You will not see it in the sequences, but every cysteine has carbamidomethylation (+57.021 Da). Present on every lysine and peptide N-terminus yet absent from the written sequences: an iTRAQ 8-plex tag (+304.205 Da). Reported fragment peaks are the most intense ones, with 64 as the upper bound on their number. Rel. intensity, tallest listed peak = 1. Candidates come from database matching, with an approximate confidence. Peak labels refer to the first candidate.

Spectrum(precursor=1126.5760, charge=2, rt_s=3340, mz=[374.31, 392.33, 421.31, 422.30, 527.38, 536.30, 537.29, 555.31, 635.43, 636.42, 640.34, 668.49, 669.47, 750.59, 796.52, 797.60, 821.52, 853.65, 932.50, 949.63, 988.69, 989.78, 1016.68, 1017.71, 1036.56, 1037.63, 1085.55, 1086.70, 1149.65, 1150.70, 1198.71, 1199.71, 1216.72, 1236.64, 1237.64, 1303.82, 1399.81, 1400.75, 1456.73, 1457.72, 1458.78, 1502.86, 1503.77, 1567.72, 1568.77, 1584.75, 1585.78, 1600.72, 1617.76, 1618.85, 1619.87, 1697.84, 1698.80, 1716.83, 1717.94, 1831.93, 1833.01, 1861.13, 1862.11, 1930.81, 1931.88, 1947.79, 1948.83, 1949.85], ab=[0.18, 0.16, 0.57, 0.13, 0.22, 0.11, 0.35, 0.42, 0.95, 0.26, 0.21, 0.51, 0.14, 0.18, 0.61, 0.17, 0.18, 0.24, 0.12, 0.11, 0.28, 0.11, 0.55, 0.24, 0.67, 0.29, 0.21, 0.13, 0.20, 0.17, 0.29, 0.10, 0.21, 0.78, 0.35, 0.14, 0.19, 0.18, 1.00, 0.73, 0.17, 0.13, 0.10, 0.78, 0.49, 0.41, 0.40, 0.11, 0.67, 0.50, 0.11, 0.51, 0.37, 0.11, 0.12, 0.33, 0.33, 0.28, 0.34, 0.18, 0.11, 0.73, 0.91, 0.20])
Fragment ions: y13 (1456.73), y5 (635.43), y11 (1236.64), y14-17 (1567.72), y13 isotope (1457.72), b12 (1617.76), y9 (1036.56), b4 (796.52), y3 (421.31), b6 (1016.68), y15 (1697.84), b3 (668.49), b12 isotope (1618.85), y14-17 isotope (1568.77), b2 (555.31), y14 (1584.75), y14 isotope (1585.78), y15 isotope (1698.80), b2-18 (537.29), y11 isotope (1237.64), y16 isotope (1862.11), b14 (1831.93), b14 isotope (1833.01), y9 isotope (1037.63), b8-18 (1198.71), y16 (1861.13), y5 isotope (636.42), b6 isotope (1017.71), b5 (853.65), a2 (527.38), b7-18 (1085.55), a3 (640.34), b8 (1216.72), y10 (1149.65), y12 (1399.81), y6 (750.59), y7 (821.52), y12 isotope (1400.75), y10 isotope (1150.70), b4 isotope (797.60), b1 (392.33), b9 (1303.82), b3 isotope (669.47), b7-18 isotope (1086.70), b11 (1502.86), y3 isotope (422.30), b13 isotope (1717.94), y8-17 (932.50), b13 (1716.83), y4 (536.30), y8 (949.63), b12-17 (1600.72), b8-18 isotope (1199.71), b11 isotope (1503.77)
Best match: SYIQGYSLSQADVDVFR 99%
PTMs: only the fixed ones; Chemical formula: C94[13C]7H154N25[15N]O32; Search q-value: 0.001; Observed mass: 2251.137 Da

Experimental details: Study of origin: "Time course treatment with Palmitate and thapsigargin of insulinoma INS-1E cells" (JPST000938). Origin (species): Rattus rattus. Experimental condition: material: INS-1E insulinoma cells; strain: INS-1E. Cleavage enzyme: trypsin. MS instrument: LTQ Orbitrap Velos | fragmentation: CID. Expect fragment mass errors of up to 0.5 m/z.